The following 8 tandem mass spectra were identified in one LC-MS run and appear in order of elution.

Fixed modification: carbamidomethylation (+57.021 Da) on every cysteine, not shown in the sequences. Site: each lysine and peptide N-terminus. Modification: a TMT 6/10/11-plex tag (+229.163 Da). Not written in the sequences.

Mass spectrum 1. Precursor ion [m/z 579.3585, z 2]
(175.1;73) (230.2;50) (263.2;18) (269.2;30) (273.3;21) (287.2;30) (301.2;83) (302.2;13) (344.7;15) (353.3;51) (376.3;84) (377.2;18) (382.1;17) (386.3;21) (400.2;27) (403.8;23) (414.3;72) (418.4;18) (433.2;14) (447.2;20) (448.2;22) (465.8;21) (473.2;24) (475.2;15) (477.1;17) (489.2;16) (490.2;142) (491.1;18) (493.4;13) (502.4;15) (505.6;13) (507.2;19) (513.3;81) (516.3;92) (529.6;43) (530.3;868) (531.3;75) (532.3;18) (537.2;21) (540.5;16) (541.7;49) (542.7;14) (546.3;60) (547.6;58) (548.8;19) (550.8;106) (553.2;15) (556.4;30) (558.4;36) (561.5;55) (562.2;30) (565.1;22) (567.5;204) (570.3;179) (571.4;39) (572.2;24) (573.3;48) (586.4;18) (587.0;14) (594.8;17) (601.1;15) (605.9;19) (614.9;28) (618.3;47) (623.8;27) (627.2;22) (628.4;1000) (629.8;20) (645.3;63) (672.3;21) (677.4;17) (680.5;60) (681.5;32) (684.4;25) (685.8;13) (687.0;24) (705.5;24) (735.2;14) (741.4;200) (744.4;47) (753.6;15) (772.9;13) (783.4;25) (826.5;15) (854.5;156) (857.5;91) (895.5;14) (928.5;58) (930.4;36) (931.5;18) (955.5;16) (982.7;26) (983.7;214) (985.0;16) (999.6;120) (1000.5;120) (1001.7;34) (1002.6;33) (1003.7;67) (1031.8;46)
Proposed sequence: ALVDLLER - almost certain, 99%
Elemental formula: C49[13C]4H93N12[15N]O15
Bonds covered: 7 of 7
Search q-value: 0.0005
Assignments: 175.1 (y1+); 530.3 (y4+); 645.3 (y5+); 744.4 (y6+); 857.5 (y7+); 301.2 (b1+); 414.3 (b2+); 513.3 (b3+); 628.4 (b4+); 741.4 (b5+); 854.5 (b6+); 983.7 (b7+); 400.2 (y3-NH3+); 386.3 (a2+); 570.3 (prec-H2O++); 531.3 (y4+ isotope)

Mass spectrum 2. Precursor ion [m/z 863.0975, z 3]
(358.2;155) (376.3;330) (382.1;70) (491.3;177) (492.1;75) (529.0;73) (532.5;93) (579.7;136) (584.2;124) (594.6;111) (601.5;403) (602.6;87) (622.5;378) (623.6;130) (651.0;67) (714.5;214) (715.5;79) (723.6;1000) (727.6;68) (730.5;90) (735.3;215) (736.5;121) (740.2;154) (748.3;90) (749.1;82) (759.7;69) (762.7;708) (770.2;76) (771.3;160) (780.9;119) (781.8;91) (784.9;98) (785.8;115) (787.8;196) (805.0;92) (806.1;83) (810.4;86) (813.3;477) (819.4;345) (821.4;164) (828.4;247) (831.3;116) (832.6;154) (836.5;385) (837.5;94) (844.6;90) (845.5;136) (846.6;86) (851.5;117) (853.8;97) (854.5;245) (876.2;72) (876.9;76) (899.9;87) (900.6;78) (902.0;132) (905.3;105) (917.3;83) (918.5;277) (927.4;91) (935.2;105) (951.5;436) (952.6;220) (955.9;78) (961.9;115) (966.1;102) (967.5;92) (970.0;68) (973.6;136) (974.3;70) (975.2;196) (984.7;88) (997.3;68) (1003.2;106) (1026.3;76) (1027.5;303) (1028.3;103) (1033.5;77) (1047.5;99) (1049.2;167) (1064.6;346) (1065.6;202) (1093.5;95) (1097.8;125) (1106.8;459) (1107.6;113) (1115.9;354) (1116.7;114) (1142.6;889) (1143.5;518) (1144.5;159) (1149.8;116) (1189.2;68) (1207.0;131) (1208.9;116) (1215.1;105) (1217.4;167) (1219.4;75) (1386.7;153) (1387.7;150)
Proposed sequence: QPEGEQEDPFHLDTLMDK - almost certain, 99%
Elemental formula: C107[13C]8H177N25[15N]2O38S
Bonds covered: 13 of 17
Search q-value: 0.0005
Assignments: 376.3 (y1+); 491.3 (y2+); 622.5 (y3+); 735.3 (y4+); 836.5 (y5+); 951.5 (y6+); 1064.6 (y7+); 601.5 (y8++); 723.6 (y10++); 780.9 (y11++); 845.5 (y12++); 1115.9 (y17++); 358.2 (b1+); 584.2 (b3+); 1027.5 (b7+); 1142.6 (b8+); 1386.7 (b10+); 762.7 (b11++); 819.4 (b12++); 1049.2 (b16++); 1106.8 (b17++); 900.6 (y13-H2O++); 623.6 (y3+ isotope); 736.5 (y4+ isotope); 837.5 (y5+ isotope); 952.6 (y6+ isotope); 1028.3 (b7+ isotope); 1065.6 (y7+ isotope); 1143.5 (b8+ isotope); 1387.7 (b10+ isotope)

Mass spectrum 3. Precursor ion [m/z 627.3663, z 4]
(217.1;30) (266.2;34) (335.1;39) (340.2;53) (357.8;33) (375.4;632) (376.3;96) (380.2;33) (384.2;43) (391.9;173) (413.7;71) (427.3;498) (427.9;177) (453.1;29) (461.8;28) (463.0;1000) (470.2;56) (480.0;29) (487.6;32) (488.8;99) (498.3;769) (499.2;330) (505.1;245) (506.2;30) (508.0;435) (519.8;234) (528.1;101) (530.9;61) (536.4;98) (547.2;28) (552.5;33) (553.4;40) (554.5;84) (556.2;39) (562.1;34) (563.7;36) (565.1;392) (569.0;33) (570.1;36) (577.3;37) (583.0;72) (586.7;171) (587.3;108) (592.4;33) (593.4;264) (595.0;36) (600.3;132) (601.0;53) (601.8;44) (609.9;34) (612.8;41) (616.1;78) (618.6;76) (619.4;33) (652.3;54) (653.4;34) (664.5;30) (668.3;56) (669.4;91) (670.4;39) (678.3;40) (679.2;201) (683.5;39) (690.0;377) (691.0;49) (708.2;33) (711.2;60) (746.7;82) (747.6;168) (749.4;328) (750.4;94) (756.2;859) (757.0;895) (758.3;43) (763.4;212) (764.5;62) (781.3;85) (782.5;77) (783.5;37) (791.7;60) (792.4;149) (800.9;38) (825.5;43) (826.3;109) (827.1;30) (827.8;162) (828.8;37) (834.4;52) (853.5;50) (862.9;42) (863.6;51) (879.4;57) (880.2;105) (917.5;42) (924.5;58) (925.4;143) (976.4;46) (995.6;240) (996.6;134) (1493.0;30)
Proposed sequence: AAALLIAAAPSQAGGPPAPFEK - almost certain, 99%
Elemental formula: C110[13C]8H190N26[15N]2O31
Bonds covered: 16 of 21
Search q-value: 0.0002
Assignments: 505.1 (y2+); 652.3 (y3+); 749.4 (y4+); 375.4 (y4++); 917.5 (y6+); 508.0 (y7++); 536.4 (y8++); 565.1 (y9++); 600.3 (y10++); 664.5 (y11++); 708.2 (y12++); 756.2 (y13++); 792.4 (y14++); 827.8 (y15++); 556.2 (b4+); 669.4 (b5+); 391.9 (b6++); 853.5 (b7+); 427.3 (b7++); 924.5 (b8+); 463.0 (b8++); 995.6 (b9+); 690.0 (b13++); 1493.0 (b15+); 746.7 (b15++); 506.2 (y2+ isotope); 670.4 (b5+ isotope); 750.4 (y4+ isotope); 996.6 (b9+ isotope)

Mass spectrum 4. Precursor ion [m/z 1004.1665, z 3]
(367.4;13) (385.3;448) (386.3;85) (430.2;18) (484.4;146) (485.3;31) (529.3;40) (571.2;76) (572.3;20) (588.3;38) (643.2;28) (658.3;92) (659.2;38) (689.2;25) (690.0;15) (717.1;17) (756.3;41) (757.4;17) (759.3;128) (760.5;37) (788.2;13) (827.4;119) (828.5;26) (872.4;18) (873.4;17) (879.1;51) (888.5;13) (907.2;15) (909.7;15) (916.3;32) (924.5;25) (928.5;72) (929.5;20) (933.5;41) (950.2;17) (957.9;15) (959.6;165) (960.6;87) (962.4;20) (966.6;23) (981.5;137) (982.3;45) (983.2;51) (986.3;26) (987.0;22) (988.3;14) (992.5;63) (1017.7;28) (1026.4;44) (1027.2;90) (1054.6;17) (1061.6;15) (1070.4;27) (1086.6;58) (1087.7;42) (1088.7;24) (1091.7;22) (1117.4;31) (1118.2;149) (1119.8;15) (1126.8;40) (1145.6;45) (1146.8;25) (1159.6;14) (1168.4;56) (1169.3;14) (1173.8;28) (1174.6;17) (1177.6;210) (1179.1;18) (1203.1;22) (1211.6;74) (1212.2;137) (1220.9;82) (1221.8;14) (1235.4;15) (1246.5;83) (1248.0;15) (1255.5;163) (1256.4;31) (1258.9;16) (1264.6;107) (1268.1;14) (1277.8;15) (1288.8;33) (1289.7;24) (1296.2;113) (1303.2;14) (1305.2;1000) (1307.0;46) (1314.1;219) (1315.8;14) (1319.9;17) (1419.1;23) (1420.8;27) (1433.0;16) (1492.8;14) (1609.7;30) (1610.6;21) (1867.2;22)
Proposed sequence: EAVNLATASSDGSCCLWSLTSSVPLR - almost certain, 99%
Elemental formula: C124[13C]4H209N34[15N]O44S2
Bonds covered: 15 of 25
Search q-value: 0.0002
Assignments: 385.3 (y3+); 484.4 (y4+); 571.2 (y5+); 658.3 (y6+); 759.3 (y7+); 959.6 (y9+); 1145.6 (y10+); 529.3 (b3+); 643.2 (b4+); 756.3 (b5+); 827.4 (b6+); 928.5 (b7+); 1086.6 (b9+); 1173.8 (b10+); 1288.8 (b11+); 933.5 (b16++); 1126.8 (b19++); 1220.9 (b21++); 981.5 (b8-H2O+); 924.5 (b16-H2O++); 1211.6 (b21-H2O++); 1255.5 (b22-H2O++ or b22-NH3++); 386.3 (y3+ isotope); 485.3 (y4+ isotope); 572.3 (y5+ isotope); 659.2 (y6+ isotope); 757.4 (b5+ isotope); 760.5 (y7+ isotope); 828.5 (b6+ isotope); 929.5 (b7+ isotope); 960.6 (y9+ isotope); 982.3 (b8-H2O+ isotope); 1087.7 (b9+ isotope); 1146.8 (y10+ isotope); 1174.6 (b10+ isotope); 1289.7 (b11+ isotope)

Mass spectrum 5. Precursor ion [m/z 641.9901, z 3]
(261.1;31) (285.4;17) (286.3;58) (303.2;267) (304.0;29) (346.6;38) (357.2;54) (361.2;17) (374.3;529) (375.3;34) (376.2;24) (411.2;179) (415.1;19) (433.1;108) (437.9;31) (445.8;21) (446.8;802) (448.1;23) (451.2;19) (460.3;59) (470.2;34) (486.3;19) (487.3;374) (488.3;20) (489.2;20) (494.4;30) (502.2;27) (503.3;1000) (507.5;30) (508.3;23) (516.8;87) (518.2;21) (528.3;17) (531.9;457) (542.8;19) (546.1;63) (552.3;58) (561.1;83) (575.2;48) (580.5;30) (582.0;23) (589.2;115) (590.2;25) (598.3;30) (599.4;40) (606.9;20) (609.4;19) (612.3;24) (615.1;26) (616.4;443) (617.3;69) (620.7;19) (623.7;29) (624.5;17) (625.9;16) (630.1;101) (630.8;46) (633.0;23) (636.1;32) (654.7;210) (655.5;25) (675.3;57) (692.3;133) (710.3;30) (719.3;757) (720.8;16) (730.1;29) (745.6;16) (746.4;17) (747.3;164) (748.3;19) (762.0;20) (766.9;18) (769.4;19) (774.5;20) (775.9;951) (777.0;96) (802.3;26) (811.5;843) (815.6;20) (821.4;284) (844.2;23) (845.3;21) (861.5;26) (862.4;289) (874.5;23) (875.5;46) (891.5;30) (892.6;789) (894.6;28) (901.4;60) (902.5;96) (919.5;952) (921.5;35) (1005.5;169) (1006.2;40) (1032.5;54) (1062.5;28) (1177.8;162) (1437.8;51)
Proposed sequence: MSLMEALGDMEIAQR - almost certain, 99%
Elemental formula: C77[13C]4H139N20[15N]O26S3
Bonds covered: 11 of 14
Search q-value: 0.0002
Assignments: 303.2 (y2+); 374.3 (y3+); 487.3 (y4+); 616.4 (y5+); 747.3 (y6+); 862.4 (y7+); 919.5 (y8+); 460.3 (y8++); 1032.5 (y9+); 516.8 (y9++); 552.3 (y10++); 561.1 (b3+); 692.3 (b4+); 821.4 (b5+); 411.2 (b5++); 892.6 (b6+); 446.8 (b6++); 1005.5 (b7+); 503.3 (b7++); 1062.5 (b8+); 531.9 (b8++); 1177.8 (b9+); 589.2 (b9++); 654.7 (b10++); 1437.8 (b11+); 719.3 (b11++); 775.9 (b12++); 811.5 (b13++); 286.3 (y2-NH3+); 357.2 (y3-NH3+); 598.3 (y5-H2O+); 902.5 (y8-NH3+); 874.5 (b6-H2O+); 375.3 (y3+ isotope); 488.3 (y4+ isotope); 617.3 (y5+ isotope); 748.3 (y6+ isotope)

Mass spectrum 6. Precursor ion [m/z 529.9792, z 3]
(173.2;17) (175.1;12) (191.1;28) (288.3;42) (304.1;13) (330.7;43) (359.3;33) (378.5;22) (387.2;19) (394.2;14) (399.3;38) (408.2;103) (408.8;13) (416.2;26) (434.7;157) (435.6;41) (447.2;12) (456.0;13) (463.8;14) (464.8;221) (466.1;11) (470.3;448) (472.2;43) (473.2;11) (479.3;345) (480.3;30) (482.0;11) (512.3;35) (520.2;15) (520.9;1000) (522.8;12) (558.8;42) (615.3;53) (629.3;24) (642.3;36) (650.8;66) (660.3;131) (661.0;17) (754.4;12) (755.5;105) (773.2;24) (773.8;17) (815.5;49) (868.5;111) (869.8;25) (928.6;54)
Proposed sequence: ALNTWIMGIALR - highly likely, 90%
Elemental formula: C70[13C]4H123N18[15N]O17S
Bonds covered: 6 of 11
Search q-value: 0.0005
Assignments: 288.3 (y2+); 359.3 (y3+); 660.3 (y6+); 330.7 (y6++); 629.3 (b4+); 815.5 (b5+); 408.2 (b5++); 928.6 (b6+); 464.8 (b6++); 558.8 (b8++); 615.3 (b9++); 650.8 (b10++)

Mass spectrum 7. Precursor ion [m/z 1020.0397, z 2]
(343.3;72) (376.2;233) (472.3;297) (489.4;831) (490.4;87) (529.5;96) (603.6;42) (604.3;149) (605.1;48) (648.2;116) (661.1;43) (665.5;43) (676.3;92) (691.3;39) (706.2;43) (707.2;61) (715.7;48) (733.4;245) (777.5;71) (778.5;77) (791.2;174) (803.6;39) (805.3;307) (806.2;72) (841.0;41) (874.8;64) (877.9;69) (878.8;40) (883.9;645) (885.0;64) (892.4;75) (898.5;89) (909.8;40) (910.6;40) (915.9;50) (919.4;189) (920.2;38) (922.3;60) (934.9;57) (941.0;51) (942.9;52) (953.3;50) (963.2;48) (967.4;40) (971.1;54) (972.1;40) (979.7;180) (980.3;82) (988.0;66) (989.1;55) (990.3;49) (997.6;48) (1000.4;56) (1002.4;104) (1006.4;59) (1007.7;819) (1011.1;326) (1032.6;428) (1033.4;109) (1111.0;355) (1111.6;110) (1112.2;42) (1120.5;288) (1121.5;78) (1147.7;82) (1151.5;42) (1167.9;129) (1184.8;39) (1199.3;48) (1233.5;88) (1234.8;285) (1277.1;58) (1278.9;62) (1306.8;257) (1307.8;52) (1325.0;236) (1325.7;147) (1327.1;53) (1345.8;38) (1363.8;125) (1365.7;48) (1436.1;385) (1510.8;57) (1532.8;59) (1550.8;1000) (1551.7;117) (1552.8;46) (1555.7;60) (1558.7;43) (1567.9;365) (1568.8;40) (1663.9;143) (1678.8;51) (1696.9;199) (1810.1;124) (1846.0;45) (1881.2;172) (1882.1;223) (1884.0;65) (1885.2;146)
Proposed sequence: LEGFESDLWEDLK - almost certain, 99%
Elemental formula: C88[13C]8H145N17[15N]2O29
Bonds covered: 12 of 12
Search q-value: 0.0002
Assignments: 376.2 (y1+); 489.4 (y2+); 604.3 (y3+); 733.4 (y4+); 919.4 (y5+); 1032.6 (y6+); 1147.7 (y7+); 1234.8 (y8+); 1363.8 (y9+); 1510.8 (y10+); 1567.9 (y11+); 1696.9 (y12+); 343.3 (b1+); 472.3 (b2+); 529.5 (b3+); 676.3 (b4+); 805.3 (b5+); 892.4 (b6+); 1007.7 (b7+); 1120.5 (b8+); 1306.8 (b9+); 1550.8 (b11+); 1663.9 (b12+); 1345.8 (y9-H2O+); 1678.8 (y12-H2O+); 1532.8 (b11-H2O+); 777.5 (a5+); 1011.1 (prec-H2O++); 490.4 (y2+ isotope); 806.2 (b5+ isotope); 1033.4 (y6+ isotope); 1121.5 (b8+ isotope); 1307.8 (b9+ isotope); 1551.7 (b11+ isotope); 1568.8 (y11+ isotope)

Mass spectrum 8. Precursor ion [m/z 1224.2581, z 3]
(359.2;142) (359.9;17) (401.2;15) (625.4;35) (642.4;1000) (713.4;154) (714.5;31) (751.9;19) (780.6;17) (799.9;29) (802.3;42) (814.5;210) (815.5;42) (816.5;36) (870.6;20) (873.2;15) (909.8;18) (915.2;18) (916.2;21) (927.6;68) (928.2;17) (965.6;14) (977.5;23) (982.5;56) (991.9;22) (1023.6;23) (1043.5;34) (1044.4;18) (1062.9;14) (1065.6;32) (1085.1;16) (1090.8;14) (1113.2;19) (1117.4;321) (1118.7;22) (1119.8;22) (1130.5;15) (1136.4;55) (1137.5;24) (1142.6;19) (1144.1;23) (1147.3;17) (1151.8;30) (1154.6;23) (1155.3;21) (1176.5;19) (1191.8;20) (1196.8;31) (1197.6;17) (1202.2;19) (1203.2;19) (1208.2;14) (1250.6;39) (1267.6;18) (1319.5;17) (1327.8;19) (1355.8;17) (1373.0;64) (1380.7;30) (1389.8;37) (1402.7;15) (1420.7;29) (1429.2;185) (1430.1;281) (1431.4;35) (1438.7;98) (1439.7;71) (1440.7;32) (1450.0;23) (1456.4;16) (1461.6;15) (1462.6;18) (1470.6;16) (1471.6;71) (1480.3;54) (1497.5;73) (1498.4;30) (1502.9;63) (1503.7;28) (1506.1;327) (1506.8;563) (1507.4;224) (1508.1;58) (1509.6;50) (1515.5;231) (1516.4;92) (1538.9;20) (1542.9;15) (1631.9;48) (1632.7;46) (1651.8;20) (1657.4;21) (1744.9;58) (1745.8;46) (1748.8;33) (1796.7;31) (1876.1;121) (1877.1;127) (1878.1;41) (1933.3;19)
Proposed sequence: ITDQDIQSCVIELMGSNVSTCYITAPADPSR - almost certain, 99%
Elemental formula: C151[13C]4H253N40[15N]O55S3
Bonds covered: 16 of 30
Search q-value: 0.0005
Assignments: 359.2 (y3+); 642.4 (y6+); 713.4 (y7+); 814.5 (y8+); 927.6 (y9+); 1250.6 (y11+); 1438.7 (y13+); 1651.8 (y15+); 802.3 (b5+); 1043.5 (b7+); 1389.8 (b10+); 1502.9 (b11+); 1631.9 (b12+); 1744.9 (b13+); 1876.1 (b14+); 1117.4 (b18++); 1429.2 (b23++); 1515.5 (b25++); 1748.8 (b30++); 625.4 (y6-NH3+); 1151.8 (b19-H2O++); 1506.1 (b25-H2O++); 714.5 (y7+ isotope); 815.5 (y8+ isotope); 1044.4 (b7+ isotope); 1439.7 (y13+ isotope); 1503.7 (b11+ isotope); 1632.7 (b12+ isotope); 1745.8 (b13+ isotope); 1877.1 (b14+ isotope)

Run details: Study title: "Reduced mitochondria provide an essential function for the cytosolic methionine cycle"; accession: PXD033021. Sample origin: Paratrimastix pyriformis. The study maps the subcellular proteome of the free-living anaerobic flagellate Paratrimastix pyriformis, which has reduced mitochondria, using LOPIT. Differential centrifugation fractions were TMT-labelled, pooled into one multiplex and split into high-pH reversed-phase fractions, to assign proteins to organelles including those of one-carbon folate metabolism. Conditions of this sample: material: cells; tmt channels: differential centrifugation subcellular fractions (LOPIT). The proteins underwent trypsin digestion. The fragmentation method was CID, and the measurements were made on Orbitrap Fusion. Fragment m/z values are accurate only to about 0.5.